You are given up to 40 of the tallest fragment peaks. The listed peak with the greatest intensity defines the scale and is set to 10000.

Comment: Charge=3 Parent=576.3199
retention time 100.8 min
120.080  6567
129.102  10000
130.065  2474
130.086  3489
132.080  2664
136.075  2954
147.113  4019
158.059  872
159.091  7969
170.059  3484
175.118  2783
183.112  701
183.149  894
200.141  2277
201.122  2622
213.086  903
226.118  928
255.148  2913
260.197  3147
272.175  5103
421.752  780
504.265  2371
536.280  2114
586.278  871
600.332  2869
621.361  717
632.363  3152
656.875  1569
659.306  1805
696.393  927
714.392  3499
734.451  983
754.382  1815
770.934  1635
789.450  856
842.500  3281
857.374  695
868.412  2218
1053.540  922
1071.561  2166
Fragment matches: 147.113 -> y1+ | 260.197 -> y2+ | 504.265 -> y4+ | 632.363 -> y5+ | 842.500 -> y7+ | 421.752 -> y7++ | 1071.561 -> y9+ | 536.280 -> y9++ | 600.332 -> y10++ | 656.875 -> y11++ | 714.392 -> y12++ | 770.934 -> y13++ | 129.102 -> y1-H2O+ | 130.086 -> y1-NH3+ | 1053.540 -> y9-H2O+ | 754.382 -> b6-NH3+ | 868.412 -> b7-NH3+ | 272.175 -> a2+ | 696.393 -> PLKDEL internal | 159.091 -> imm W
Peptide candidates:
1. WLDLKDNPLKDELK [very high]
Modifications: none | Elemental formula: C79H127N19O24 | Monoisotopic mass: 1725.9301 Da | Matched intensity: 62% | Bond coverage: 10 of 13 | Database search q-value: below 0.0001 | Observed mass: 1725.938 Da | Order taken from the database: D6-N7, P8-L9, D11-E12

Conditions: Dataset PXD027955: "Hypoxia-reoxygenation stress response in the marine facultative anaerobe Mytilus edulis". The sample was prepared from Mytilus edulis. Experimental condition: material: digestive gland mitochondria; extract: phosphoprotein enrichment; treatment: hypoxia-reoxygenation (10 min anoxia, 15 min reoxygenation). Protease for the digest: trypsin. Instrument: Q Exactive.